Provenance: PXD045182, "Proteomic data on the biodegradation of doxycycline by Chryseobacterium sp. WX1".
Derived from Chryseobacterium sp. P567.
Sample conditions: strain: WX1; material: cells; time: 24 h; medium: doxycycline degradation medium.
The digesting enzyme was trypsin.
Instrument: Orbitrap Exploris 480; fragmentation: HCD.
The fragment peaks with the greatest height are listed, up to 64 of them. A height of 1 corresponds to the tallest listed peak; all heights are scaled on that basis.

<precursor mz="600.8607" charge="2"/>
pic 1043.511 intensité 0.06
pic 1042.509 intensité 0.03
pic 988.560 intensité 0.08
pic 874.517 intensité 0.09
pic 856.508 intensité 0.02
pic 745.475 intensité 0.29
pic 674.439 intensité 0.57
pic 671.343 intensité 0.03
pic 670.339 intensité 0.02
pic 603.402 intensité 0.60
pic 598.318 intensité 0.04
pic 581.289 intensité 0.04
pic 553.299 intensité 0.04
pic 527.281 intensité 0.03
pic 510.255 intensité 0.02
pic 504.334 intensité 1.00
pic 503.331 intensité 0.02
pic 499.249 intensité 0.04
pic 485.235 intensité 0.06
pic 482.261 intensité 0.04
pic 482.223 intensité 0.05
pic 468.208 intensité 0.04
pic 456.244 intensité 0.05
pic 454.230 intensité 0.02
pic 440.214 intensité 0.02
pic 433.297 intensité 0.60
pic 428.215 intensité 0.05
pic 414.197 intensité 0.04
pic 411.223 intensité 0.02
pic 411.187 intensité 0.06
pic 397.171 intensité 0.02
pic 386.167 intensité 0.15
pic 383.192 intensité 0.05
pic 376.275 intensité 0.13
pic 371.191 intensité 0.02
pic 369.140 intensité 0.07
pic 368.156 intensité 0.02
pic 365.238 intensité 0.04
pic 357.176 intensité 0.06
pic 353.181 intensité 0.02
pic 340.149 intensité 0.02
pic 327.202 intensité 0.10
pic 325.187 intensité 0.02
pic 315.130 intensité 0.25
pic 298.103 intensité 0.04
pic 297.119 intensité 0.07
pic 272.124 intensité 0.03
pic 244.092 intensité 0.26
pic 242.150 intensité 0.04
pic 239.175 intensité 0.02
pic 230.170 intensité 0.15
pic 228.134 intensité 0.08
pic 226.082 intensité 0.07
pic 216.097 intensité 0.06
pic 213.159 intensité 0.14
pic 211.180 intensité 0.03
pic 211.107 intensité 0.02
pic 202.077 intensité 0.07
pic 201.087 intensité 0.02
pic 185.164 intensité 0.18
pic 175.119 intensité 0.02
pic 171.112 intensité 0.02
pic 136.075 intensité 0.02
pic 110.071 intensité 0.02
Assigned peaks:
  376.275 y1
  433.297 y2
  504.334 y3
  603.402 y4
  674.439 y5
  745.475 y6
  874.517 y7
  988.560 y8
  213.159 b2
  327.202 b3
  456.244 b4
  527.281 b5
  598.318 b6
  856.508 y7-H2O
  510.255 b5-NH3
  581.289 b6-NH3
  185.164 a2
  171.112 internal-AV
  201.087 internal-EA
  216.097 internal-NE-CO
  226.082 internal-NE-H2O
  228.134 internal-LN
  242.150 internal-AAV
  244.092 internal-NE
  272.124 internal-EAA
  297.119 internal-NEA-H2O
  315.130 internal-NEA
  357.176 internal-LNE
  371.191 internal-EAAV
  386.167 internal-NEAA
  428.215 internal-LNEA
  230.170 tag ion
Leading candidate: VLNEAAVAGK(tmt) 0.99
Mods: a TMT 6/10/11-plex tag on K10 | Elemental formula: C50[13C]4H94N13[15N]O16